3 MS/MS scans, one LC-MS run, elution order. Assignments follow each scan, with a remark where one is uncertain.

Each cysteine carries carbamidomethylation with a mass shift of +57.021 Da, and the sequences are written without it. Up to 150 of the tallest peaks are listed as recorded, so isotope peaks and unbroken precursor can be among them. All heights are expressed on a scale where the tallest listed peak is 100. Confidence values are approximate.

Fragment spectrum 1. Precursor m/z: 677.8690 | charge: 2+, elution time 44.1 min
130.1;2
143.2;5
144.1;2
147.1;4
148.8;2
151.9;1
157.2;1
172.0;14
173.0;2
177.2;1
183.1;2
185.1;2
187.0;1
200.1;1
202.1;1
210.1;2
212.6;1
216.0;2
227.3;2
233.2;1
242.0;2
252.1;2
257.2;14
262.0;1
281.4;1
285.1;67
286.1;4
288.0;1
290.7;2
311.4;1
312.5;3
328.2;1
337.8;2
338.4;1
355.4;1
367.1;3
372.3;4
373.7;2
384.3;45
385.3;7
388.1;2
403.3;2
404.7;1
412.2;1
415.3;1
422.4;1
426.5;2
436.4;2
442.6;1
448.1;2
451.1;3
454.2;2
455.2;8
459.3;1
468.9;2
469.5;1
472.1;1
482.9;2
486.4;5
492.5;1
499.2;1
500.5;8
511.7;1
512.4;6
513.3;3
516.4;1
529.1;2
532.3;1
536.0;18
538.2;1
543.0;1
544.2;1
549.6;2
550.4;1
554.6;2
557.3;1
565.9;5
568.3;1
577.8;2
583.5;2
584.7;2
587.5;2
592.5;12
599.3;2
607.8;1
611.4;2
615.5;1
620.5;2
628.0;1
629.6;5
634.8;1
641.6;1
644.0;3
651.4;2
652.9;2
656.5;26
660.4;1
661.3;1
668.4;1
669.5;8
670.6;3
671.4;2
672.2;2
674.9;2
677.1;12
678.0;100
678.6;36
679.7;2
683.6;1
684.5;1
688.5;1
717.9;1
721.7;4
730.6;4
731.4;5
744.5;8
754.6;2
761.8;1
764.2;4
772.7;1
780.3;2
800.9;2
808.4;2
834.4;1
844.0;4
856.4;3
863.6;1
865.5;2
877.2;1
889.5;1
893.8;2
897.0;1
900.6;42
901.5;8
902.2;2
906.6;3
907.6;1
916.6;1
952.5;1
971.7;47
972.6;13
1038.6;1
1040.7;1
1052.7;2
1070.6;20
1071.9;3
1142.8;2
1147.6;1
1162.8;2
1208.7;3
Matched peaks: 147.1 is y1 | 372.3 is y4 | 500.5 is y5 | 629.6 is y6 | 744.5 is y7 | 900.6 is y9 | 971.7 is y10 | 1070.6 is y11 | 536.0 is y11++ | 592.5 is y12++ | 172.0 is b2 | 285.1 is b3 | 384.3 is b4 | 455.2 is b5 | 512.4 is b6 | 1208.7 is b13 | 1052.7 is y11-H2O | 257.2 is a3 | 385.3 is b4 M+1 | 901.5 is y9 M+1 | 972.6 is y10 M+1
Proposed peptide: (+43.01)-GALVAGVDEKGPAK
Estimated confidence: 85%
Competing matches: n/a
Modified residues: carbamylation on the N-terminus
Measured neutral mass: 1353.723 Da

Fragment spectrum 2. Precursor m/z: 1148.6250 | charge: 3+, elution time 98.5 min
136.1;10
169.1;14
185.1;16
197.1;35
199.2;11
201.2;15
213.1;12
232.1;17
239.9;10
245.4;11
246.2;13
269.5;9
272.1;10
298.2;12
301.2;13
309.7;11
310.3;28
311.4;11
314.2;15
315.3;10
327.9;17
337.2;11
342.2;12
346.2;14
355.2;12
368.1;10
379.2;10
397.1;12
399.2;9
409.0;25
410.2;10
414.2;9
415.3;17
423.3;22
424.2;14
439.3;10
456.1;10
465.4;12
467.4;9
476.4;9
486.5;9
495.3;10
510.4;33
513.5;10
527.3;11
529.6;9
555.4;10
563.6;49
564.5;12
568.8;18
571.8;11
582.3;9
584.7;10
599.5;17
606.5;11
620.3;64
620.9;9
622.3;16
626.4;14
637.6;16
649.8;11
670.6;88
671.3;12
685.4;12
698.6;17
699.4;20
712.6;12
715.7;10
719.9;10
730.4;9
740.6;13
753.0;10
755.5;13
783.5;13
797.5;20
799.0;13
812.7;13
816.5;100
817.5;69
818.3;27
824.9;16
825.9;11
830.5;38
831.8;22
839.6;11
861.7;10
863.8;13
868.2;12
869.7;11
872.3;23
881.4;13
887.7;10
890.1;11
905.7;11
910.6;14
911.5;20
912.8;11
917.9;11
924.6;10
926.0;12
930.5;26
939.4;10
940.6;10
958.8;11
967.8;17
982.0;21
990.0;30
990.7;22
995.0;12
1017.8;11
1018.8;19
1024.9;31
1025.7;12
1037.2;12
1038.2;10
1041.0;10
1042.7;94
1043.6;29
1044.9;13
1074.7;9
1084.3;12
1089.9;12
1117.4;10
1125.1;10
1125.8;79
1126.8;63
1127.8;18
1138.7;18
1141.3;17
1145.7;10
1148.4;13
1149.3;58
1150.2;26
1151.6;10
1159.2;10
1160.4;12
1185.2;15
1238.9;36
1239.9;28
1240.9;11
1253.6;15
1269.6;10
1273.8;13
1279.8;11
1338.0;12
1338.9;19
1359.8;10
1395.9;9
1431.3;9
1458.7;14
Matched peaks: 232.1 is y2 | 346.2 is y3 | 606.5 is y5 | 816.5 is y7 | 1125.8 is y10 | 563.6 is y10++ | 1238.9 is y11 | 620.3 is y11++ | 1338.0 is y12 | 861.7 is y17++ | 890.1 is y18++ | 926.0 is y19++ | 1089.9 is y23++ | 698.6 is b7 | 797.5 is b8 | 910.6 is b9 | 1138.7 is b11 | 1160.4 is b25++ | 670.6 is a7 | 1126.8 is y10 M+1 | 1239.9 is y11 M+1
Proposed peptide: VLGSVNKVIIDQN(+0.98)GGVAGANAAGVLPVLPLMENGR
Estimated confidence: 50%
Competing matches: VLGSVNKVIIDQNGGVAGAN(+0.98)AAGVLPVLPLMENGR, probability 15%
Same sequence; the site is what is uncertain.
Measured neutral mass: 3442.853 Da

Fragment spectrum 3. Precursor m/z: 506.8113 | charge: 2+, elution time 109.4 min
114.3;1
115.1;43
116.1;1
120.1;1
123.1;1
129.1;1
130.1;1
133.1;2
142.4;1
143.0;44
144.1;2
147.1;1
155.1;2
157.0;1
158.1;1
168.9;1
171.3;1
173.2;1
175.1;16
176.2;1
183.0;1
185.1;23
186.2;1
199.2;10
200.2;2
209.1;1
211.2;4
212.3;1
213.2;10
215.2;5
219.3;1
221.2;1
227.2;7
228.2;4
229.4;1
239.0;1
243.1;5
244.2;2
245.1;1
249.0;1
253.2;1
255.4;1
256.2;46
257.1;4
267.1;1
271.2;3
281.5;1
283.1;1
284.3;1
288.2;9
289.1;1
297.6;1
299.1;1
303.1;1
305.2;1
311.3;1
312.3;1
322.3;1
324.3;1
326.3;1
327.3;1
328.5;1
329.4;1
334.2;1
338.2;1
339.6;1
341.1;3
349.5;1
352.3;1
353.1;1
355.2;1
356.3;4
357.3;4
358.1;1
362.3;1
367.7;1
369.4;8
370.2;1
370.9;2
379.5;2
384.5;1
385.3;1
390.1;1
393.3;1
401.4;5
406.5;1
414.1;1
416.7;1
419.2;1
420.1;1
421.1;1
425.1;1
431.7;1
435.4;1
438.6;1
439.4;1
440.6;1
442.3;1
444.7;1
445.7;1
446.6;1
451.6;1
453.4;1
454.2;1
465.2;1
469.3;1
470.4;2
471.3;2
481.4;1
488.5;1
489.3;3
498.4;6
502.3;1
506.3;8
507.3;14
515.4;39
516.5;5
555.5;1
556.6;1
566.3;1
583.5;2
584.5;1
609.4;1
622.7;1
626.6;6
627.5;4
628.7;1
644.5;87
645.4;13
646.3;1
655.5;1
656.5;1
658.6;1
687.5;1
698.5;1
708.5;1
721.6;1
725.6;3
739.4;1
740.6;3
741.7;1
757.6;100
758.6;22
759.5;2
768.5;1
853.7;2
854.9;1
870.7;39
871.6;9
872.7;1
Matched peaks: 175.1 is y1 | 288.2 is y2 | 401.4 is y3 | 515.4 is y4 | 644.5 is y5 | 757.6 is y6 | 379.5 is y6++ | 870.7 is y7 | 143.0 is b1 | 256.2 is b2 | 369.4 is b3 | 725.6 is b6 | 271.2 is y2-NH3 | 626.6 is y5-H2O | 740.6 is y6-NH3 | 115.1 is a1 | 516.5 is y4 M+1 | 645.4 is y5 M+1 | 741.7 is y6-NH3 M+1 | 758.6 is y6 M+1 | 871.6 is y7 M+1
Proposed peptide: (+43.01)-VILENLLR
Estimated confidence: 85%
Competing matches: n/a
Modified residues: carbamylation on the N-terminus
Measured neutral mass: 1011.608 Da

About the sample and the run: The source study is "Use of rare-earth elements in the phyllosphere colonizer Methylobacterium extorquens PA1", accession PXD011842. Organism(s): Methylorubrum extorquens PA1. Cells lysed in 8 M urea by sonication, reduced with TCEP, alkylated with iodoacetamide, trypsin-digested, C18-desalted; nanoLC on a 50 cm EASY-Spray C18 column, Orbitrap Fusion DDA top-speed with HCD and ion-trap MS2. The sample: strain: PA1; material: bacterial cells. Proteolysis was carried out with trypsin. MS2 spectra: HCD, acquired on Orbitrap Fusion. The fragment scans are low resolution (about ±0.5 m/z).